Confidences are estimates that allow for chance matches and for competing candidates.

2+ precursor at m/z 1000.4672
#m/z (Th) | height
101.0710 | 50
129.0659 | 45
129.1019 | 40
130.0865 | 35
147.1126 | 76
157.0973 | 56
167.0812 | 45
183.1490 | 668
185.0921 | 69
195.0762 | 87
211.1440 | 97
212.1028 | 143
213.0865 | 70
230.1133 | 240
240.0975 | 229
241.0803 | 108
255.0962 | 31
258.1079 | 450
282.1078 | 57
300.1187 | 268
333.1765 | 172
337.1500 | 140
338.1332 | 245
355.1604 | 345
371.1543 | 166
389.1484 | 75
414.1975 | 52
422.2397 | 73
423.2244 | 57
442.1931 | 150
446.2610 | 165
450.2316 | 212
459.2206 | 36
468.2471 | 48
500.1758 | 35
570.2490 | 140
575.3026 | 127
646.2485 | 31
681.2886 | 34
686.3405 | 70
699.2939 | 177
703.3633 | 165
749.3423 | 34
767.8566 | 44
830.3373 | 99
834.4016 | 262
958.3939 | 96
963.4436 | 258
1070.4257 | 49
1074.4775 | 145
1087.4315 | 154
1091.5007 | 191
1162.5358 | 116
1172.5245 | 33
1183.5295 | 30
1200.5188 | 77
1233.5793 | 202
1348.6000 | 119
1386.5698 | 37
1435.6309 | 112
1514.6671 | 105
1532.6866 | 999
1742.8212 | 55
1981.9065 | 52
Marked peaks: y1 +K = 147.11; y3 +GE = 333.18; y4 +L = 446.26; y5 +E = 575.30; y6 +Q = 703.36; y7 +M = 834.40; y8 +E = 963.44; y9 +Q = 1091.50; y10 +A = 1162.54; y11 +A = 1233.58; y12 +D = 1348.60; y13 +S = 1435.63; y14 +P = 1532.69; y16 +PI = 1742.82; b2 +QE = 258.11; b3 +P = 355.16; b4 +I = 468.25; y1-H2O = 129.10; y1-NH3 = 130.09; y6-NH3 = 686.34; y9-NH3 = 1074.48; y14-H2O = 1514.67; b2-H2O = 240.10; b2-NH3 = 241.08; b3-H2O = 337.15; b3-NH3 = 338.13; b4-H2O = 450.23; b7-H2O = 749.34; a1 = 101.07; a2 = 230.11; internal PS-CO = 157.10; internal PS-H2O = 167.08; internal PI-CO = 183.15; internal PS = 185.09; internal PI = 211.14; internal PSD-H2O = 282.11; internal PSD = 300.12; internal PSDA = 371.15; internal QEM = 389.15; internal PSDAA = 442.19; internal PSDAAQ = 570.25
Proposed sequence: QEPIPSDAAQEMQELGEK (prob. 99%)
PTMs: none; Formula: C83H134N22O33S; Theoretical neutral mass: 1998.9204 Da; Share of listed intensity explained: 83%; Cleavages seen: 15 of 17; Stretches of unproven order: Q1-E2, G16-E17

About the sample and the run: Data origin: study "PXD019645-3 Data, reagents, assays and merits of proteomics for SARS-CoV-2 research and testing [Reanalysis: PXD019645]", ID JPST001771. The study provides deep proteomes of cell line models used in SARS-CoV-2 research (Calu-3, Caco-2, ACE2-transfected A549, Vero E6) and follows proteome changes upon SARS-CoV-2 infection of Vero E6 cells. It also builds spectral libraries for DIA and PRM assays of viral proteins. Conditions of this sample: material: cells. Enzyme used for proteolysis: trypsin. Instrument for these spectra: Orbitrap Fusion Lumos.